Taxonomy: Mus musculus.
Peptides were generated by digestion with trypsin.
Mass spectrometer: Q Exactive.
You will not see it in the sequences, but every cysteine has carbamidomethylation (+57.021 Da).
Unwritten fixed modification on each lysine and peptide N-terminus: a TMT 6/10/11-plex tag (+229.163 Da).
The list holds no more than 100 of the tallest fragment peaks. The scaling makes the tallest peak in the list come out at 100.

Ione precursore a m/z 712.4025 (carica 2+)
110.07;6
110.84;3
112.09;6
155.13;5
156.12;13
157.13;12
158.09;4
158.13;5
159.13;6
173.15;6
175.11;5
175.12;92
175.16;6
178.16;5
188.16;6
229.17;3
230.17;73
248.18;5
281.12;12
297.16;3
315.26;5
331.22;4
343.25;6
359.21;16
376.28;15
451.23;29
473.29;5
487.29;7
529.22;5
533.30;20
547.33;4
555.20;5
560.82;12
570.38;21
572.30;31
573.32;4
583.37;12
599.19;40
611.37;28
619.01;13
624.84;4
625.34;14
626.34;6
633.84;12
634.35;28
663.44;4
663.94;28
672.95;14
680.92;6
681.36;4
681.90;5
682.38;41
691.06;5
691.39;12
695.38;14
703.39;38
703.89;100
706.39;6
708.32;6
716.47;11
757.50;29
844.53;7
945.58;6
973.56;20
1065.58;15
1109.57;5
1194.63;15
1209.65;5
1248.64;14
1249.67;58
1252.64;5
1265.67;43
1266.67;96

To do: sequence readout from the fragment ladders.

Taking the precursor at m/z 712.4025 with its charge of 2+, we get a neutral mass of 1422.790 Da.

Stepping through the y ions from the C-terminus, beginning from water plus a proton (19.018):
y1 175.12: +156.10 = R
y3 451.23: +276.11 = tentatively E + F, order unknown
y5 708.32: +257.09 = tentatively C(+57.02) + P, or E + Q, order unknown
y6 1065.58: +357.26 = K(+229.16)
From the final y ion to the whole peptide (MH+): 358.22 = E with the terminal +229.16

Series: b; read from: N-terminus; start: a proton (1.007):
b1 359.21: +358.20 = E with the terminal +229.16
b2 716.47: +357.26 = K(+229.16)
b3 844.53: +128.06 = Q
b4 973.56: +129.03 = E
b6 1249.67: +276.11 = tentatively E + F, order unknown
The gap from the last b ion to the whole peptide (MH+, less water) is 156.12, which corresponds to R

Result: EKQE[276.11 Da]R, incomplete where a mass is shown.

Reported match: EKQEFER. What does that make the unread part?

The gap of 276.11 is FE, calculated 276.111.
Its calculated mass is 1422.787 Da, and the precursor gives 1422.790.

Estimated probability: 90%
Peak labels: p-NH3²⁺ (703.89), y1 (175.12), cleaved tag (230.17), b6 (1249.67), p-H2O²⁺ (703.39), y3 (451.23), y6²⁺ (533.30), b4 (973.56), b1 (359.21), y6 (1065.58), b6²⁺ (625.34), b5²⁺ (560.82), b2 (716.47), b4²⁺ (487.29), b3 (844.53), a4 (945.58), y5 (708.32), imm(R-NH3) (112.09), a1 (331.22), y1-NH3 (158.09)